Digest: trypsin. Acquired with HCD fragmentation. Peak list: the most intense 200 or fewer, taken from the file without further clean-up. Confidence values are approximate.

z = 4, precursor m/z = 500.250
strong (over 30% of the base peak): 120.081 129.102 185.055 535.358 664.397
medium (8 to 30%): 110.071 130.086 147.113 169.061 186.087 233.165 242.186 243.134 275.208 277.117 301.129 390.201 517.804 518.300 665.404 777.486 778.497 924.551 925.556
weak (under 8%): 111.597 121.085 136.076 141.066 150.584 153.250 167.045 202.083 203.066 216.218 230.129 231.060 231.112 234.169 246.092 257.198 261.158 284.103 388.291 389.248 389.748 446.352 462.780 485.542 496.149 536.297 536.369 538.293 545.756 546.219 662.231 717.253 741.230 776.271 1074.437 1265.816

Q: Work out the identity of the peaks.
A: 147.113 = y1 +K, 275.208 = y2 +K, 388.291 = y3 +L, 535.358 = y4 +F, 664.397 = y5 +E, 777.486 = y6 +L, 389.248 = y6^2, 924.551 = y7 +F, 462.780 = y7^2, 231.060 = b2 +N(deam)D, 662.231 = b5 +YHM, 776.271 = b6 +N, 1074.437 = b9 +LGQ, 129.102 = y1-18, 130.086 = y1-17, 257.198 = y2-18, 517.804 = y8-18^2, 518.300 = y8-17^2, 203.066 = a2, 186.087 = GQ internal, 233.165 = FL-28 internal, 242.186 = LK internal, 243.134 = LE internal, 246.092 = MN internal, 261.158 = FL internal, 277.117 = EF internal, 301.129 = YH internal, 390.201 = FLE internal, 110.071 = immonium H, 120.081 = immonium F, 136.076 = immonium Y, 121.085 = immonium F 13C, 234.169 = FL-28 internal 13C, 389.748 = y6^2 13C, 665.404 = y5 13C, 925.556 = y7 13C

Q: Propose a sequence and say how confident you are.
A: {"N(deam)DYHMNLGQFLEFLKK": "90%", "NDYHMN(deam)LGQFLEFLKK": "5%"}